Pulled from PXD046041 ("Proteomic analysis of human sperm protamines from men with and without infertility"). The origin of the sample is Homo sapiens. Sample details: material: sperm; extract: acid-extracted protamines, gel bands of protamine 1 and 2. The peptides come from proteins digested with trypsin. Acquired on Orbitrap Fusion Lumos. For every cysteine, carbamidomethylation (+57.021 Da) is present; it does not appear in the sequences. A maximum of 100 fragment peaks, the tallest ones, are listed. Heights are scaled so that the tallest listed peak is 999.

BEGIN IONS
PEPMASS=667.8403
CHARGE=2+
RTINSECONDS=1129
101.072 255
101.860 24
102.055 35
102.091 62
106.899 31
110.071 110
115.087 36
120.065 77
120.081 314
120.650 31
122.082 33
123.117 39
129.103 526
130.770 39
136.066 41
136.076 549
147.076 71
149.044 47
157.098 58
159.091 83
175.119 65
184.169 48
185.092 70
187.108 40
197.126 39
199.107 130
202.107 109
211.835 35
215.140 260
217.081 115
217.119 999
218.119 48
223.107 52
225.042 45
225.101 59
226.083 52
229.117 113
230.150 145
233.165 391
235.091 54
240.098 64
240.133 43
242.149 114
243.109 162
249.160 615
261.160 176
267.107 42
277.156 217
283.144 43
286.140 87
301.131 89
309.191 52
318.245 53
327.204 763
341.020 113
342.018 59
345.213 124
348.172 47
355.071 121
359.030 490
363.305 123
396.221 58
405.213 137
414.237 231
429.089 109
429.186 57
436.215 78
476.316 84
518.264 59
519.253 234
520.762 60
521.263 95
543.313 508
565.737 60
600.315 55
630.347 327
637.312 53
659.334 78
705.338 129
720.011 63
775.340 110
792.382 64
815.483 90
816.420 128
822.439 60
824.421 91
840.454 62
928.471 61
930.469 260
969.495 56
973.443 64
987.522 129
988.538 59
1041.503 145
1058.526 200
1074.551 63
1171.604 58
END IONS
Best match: YLQNWSPTKPT (99%)
Monoisotopic mass: 1333.6667 Da
Precursor error: -0.5 ppm
Intensity explained: 57%
Bond coverage: 9 of 10
Source protein: Protein Flattop (CFAP126, Q5VTH2)
Location: 18-28
Organism: Homo sapiens
Specificity: one end was not made by the enzyme
Order taken from the database: P7-T8
Matched peaks: 217.12 -> y2 | 327.20 -> y3-18 | 249.16 -> a2 | 136.08 -> immonium Y | 543.31 -> y5 | 630.35 -> y6 | 930.47 -> y8 | 101.07 -> immonium Q | 519.25 -> b4 | 414.24 -> int SPTK | 277.16 -> b2 | 1058.53 -> y9 | 243.11 -> int QN | 230.15 -> int TK | 1041.50 -> y9-17 | 405.21 -> b3 | 199.11 -> y2-18 | 705.34 -> b5 | 816.42 -> y7 | 345.21 -> y3 | 242.15 -> int LQ | 775.34 -> b6-17 | 521.26 -> y9-17^2+ | 301.13 -> int NW | 286.14 -> int SPT | 159.09 -> immonium W | 659.33 -> p-17^2+ | 120.07 -> y1 | 185.09 -> int SP | 792.38 -> b6 | 973.44 -> b8-17 | 520.76 -> y9-18^2+ | 157.10 -> int SP-28 | 1171.60 -> y10 | 429.19 -> int QNW | 102.06 -> y1-18